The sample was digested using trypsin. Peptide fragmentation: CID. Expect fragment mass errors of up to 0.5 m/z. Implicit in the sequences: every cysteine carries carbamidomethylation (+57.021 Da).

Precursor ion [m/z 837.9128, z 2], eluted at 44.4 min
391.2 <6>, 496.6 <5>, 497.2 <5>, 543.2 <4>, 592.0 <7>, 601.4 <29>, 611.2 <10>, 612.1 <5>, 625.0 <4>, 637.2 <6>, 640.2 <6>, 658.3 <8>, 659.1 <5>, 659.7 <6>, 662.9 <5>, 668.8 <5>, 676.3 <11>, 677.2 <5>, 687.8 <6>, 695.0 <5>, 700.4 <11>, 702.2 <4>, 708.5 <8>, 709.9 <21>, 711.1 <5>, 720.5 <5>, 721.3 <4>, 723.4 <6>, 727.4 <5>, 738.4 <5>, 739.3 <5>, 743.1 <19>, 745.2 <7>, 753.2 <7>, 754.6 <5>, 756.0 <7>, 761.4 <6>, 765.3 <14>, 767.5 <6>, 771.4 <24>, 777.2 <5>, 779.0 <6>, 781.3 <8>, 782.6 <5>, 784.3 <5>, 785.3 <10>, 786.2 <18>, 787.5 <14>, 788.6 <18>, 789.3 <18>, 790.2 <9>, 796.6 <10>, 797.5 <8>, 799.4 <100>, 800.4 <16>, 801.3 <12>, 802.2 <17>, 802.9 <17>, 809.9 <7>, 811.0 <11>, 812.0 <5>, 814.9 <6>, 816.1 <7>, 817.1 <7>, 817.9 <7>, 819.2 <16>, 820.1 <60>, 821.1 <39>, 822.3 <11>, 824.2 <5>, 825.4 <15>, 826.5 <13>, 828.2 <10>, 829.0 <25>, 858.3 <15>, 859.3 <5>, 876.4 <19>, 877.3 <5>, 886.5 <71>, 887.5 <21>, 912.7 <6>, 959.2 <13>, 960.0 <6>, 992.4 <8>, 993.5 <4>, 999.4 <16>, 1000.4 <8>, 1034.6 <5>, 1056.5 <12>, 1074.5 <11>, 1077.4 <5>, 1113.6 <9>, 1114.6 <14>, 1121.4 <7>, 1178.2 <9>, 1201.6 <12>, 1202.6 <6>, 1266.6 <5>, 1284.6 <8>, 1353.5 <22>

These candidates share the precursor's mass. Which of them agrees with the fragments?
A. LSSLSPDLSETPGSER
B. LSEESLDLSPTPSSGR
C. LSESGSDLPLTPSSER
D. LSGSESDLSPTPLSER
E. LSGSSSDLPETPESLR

Final answer: D, LSGSESDLSPTPLSER. Number of matched b and y ions: 4 for A, 4 for B, 10 for C, 14 for D and 4 for E.

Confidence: firm, 99%
Identified fragments: y3 = 391.2 | b6-H2O = 543.2 | y5 = 601.4 | b7-H2O = 658.3 | b7 = 676.3 | b7 13C = 677.2 | a8 = 761.4 | b8-H2O = 771.4 | b8 = 789.3 | b8 13C = 790.2 | y7 = 799.4 | y7 13C = 800.4 | precursor-H2O(2+) = 829.0 | b9-H2O = 858.3 | b9-H2O 13C = 859.3 | b9 = 876.4 | b9 13C = 877.3 | y8 = 886.5 | y8 13C = 887.5 | y9 = 999.4 | y9 13C = 1000.4 | b11-H2O = 1056.5 | b11 = 1074.5 | y10 = 1114.6 | y11 = 1201.6 | y11 13C = 1202.6 | b13-H2O = 1266.6 | b13 = 1284.6